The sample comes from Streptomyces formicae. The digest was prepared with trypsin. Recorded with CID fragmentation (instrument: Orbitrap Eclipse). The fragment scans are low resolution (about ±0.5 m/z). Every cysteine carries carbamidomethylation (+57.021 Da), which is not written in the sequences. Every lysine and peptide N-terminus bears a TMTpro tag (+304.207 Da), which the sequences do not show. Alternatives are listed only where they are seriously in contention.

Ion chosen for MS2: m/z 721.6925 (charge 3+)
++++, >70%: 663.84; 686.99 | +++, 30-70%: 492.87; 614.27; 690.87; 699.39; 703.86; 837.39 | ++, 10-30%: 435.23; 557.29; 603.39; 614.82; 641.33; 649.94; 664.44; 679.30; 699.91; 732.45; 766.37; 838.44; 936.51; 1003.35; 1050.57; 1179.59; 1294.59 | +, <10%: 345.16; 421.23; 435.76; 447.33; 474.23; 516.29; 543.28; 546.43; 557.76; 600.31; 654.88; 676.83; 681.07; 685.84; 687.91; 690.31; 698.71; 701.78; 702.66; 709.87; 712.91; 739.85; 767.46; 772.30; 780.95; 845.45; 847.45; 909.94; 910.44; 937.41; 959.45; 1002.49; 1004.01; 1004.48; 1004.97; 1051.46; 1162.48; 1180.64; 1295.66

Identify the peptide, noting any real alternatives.
AAVGEHDENVAYEEVAR
Chance of being right: 0.99

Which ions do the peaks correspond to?
345.16 is y(3) +VAR, 474.23 is y(4) +E, 766.37 is y(6) +YE, 837.39 is y(7) +A, 936.51 is y(8) +V, 1050.57 is y(9) +N, 1179.59 is y(10) +E, 1294.59 is y(11) +D, 447.33 is b(2) +AA, 546.43 is b(3) +V, 732.45 is b(5) +GE, 435.23 is b(6)²⁺ +H, 492.87 is b(7)²⁺ +D, 557.29 is b(8)²⁺ +E, 614.27 is b(9)²⁺ +N, 663.84 is b(10)²⁺ +V, 699.39 is b(11)²⁺ +A, 845.45 is b(13)²⁺ +YE, 909.94 is b(14)²⁺ +E, 959.45 is b(15)²⁺ +V, 654.88 is b(10)-H2O²⁺, 603.39 is b(4) or y(5), 780.95 is b(12)²⁺ or y(13)²⁺, 767.46 is y(6) M+1, 838.44 is y(7) M+1, 937.41 is y(8) M+1, 1051.46 is y(9) M+1, 1180.64 is y(10) M+1, 1295.66 is y(11) M+1

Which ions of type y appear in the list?
y3, y4, y6, y7, y8, y9, y10 and y11.

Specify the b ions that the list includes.
b2, b3, b5, b6, b7, b8, b9, b10, b11, b13, b14 and b15.